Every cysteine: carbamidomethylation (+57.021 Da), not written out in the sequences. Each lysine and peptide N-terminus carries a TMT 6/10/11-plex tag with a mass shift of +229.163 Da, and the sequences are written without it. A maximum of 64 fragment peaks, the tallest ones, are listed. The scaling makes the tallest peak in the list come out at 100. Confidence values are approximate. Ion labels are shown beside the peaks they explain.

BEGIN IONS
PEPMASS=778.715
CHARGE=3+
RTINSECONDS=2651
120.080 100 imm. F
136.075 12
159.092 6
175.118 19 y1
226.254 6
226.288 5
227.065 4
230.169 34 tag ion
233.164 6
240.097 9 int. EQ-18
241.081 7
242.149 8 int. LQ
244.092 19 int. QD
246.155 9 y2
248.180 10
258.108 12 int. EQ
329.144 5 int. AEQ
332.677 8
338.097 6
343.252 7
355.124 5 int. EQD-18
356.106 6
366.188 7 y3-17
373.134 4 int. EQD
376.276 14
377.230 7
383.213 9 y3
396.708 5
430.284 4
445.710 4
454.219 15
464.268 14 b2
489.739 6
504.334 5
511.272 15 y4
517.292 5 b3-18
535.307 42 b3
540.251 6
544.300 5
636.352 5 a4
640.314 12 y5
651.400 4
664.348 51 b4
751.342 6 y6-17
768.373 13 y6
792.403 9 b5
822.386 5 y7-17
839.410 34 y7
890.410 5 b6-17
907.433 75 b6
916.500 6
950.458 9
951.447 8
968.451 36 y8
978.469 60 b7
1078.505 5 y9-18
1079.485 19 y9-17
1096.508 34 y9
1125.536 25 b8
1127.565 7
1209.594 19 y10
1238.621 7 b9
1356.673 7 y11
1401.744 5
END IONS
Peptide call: FSAEQDAFLQEAQEQHAR
Confidence: 0.99
Close rivals: none
PTMs: only the fixed ones
Elemental formula: C98[13C]4H153N28[15N]O34
Explained intensity: 79%
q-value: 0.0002
Protein match: Pericentrin (PCNT, O95613)
Measured neutral mass: 2333.123 Da
Stretches of unproven order: F1-S2

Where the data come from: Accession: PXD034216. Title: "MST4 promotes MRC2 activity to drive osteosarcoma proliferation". Sample organism: Homo sapiens. Sample details: strain: SaOS-2; material: osteosarcoma cells; tmt mix: MST4 overexpression and empty vector control, three replicates each. The protease here was trypsin. Fragmentation was carried out by HCD, with Orbitrap Fusion as the instrument.